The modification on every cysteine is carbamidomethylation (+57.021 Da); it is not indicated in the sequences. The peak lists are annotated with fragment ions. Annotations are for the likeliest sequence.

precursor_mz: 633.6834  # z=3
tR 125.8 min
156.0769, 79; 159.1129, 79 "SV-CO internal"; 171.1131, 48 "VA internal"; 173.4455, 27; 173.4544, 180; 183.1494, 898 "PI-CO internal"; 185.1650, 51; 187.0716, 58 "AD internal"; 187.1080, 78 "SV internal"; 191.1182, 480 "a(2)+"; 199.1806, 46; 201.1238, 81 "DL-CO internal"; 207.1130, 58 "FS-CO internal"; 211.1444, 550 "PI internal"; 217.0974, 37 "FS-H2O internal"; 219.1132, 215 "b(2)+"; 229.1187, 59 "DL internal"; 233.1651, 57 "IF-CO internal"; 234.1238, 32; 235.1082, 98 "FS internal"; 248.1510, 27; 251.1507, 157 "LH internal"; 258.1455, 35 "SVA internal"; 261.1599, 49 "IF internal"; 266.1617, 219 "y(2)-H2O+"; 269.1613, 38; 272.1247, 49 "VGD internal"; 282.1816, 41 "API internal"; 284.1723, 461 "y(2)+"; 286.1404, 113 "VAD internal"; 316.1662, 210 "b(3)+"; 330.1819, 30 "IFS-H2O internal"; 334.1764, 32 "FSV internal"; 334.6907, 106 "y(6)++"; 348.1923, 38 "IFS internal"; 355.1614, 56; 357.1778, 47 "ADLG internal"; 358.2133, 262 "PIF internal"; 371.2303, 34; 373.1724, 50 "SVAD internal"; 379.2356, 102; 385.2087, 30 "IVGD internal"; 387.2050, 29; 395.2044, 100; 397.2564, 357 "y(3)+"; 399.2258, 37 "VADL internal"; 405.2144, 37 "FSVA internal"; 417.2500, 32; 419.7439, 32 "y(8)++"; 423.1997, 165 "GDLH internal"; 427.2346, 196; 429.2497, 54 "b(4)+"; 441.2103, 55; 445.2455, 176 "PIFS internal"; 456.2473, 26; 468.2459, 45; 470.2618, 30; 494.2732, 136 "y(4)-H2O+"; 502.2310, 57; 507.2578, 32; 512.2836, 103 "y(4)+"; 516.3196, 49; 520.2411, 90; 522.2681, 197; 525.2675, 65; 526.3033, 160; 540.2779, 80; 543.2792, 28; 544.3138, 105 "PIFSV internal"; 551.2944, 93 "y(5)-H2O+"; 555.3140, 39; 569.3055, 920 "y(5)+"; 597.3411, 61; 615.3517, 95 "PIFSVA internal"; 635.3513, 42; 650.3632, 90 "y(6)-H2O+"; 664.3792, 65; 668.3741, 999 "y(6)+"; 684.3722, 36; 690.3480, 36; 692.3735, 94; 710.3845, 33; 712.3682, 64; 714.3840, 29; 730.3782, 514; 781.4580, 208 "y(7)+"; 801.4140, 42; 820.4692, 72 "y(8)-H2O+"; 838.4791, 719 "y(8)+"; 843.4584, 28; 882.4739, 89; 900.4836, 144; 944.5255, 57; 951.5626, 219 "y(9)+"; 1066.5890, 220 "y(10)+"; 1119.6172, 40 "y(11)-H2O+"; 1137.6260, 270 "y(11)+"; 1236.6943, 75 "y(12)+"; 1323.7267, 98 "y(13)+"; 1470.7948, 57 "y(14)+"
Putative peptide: FAPIFSVADLGIVGDLHK (confident, 99%)
Elemental formula: C90H139N21O24 | Cleavages seen: 15 of 17 | Organism: Fusobacterium nucleatum | Measured neutral mass: 1898.028 Da | Order not fixed by the main ion series: F1-A2, H17-K18

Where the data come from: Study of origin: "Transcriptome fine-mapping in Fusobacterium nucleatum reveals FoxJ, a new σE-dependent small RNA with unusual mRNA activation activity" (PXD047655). Sample organism: Fusobacterium nucleatum subsp. nucleatum ATCC 23726. Sample details: strain: ATCC 23726; material: cells; genome: NZ_CP028109.1. The protease here was trypsin. Note that the data were acquired on Orbitrap Fusion with HCD fragmentation.